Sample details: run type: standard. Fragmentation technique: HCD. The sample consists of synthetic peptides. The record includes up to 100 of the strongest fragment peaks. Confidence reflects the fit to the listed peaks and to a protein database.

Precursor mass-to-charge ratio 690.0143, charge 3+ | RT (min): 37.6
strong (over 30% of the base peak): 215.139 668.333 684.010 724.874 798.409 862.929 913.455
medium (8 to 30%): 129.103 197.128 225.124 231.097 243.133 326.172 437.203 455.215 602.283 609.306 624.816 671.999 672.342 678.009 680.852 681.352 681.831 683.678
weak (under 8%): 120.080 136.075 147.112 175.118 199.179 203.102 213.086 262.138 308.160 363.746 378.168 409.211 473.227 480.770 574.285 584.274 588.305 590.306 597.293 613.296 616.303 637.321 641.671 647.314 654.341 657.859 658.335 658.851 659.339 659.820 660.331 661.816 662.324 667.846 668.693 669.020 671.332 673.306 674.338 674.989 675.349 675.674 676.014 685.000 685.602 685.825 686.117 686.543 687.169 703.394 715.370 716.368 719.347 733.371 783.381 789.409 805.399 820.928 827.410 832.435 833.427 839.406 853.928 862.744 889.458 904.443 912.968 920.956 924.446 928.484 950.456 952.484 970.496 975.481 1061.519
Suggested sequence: ELTEFLSC[Carbamidomethyl]QKETQLVDK
Chance of being right: 0.99
Mods: carbamidomethylation on C8 | Elemental formula: C89H146N22O32S | Mass error: +0.8 ppm | Intensity explained: 65% | Bond coverage: 11 of 16 | Measured neutral mass: 2067.021 Da | Residues the ladder does not order: E1-L2, C8-Q9, T12-V15
Matched peaks:
y1: 147.112
y2: 262.138
y6: 703.394
y7: 832.435
y8^2: 480.770
y10^2: 624.816
y11^2: 668.333
y12^2: 724.874
y13^2: 798.409
y14^2: 862.929
y15^2: 913.455
y15^3: 609.306
b2: 243.133
b4: 473.227
b6: 733.371
y1-18: 129.103
y10-17^2: 616.303
y11-18^2: 659.339
y11-17^2: 659.820
y12-17^2: 716.368
y13-18^2: 789.409
y14-18^2: 853.928
y15-18^2: 904.443
b2-18: 225.124
b3-18: 326.172
b4-18: 455.215
b5-18: 602.283
b6-18: 715.370
a2: 215.139
precursor-18^3: 684.010
int TE-28: 203.102
int TE-18: 213.086
int TE: 231.097
int TEF: 378.168
imm(F): 120.080